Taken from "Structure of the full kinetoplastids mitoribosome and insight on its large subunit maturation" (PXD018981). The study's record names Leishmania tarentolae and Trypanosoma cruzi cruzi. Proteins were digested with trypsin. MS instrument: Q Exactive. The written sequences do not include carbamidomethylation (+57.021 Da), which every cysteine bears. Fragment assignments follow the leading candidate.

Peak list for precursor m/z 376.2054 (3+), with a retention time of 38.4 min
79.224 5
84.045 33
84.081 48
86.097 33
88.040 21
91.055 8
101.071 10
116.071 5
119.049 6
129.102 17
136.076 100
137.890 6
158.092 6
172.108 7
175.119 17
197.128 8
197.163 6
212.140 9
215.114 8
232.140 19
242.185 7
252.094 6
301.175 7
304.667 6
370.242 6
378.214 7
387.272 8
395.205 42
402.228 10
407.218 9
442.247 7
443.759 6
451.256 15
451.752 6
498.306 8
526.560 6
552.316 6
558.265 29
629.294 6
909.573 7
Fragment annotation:
175.119: y1 +R
232.140: y2 +G
395.205: y3 +Y
558.265: y4 +Y
629.294: y5 +A
242.185: b2 +KL
370.242: b3 +Q
498.306: b4 +Q
158.092: y1-NH3
215.114: y2-NH3
552.316: b5-NH3
84.045: immonium Q-NH3
84.081: immonium K-NH3
86.097: immonium L/I
101.071: immonium Q
136.076: immonium Y
Assignment: KLQQAYYGR (almost certain, 99%)
Modified residues: none; Molecular formula: C51H79N15O14; Calculated monoisotopic mass: 1125.5931 Da; Mass error: +1.1 ppm; Order taken from the database: K1-L2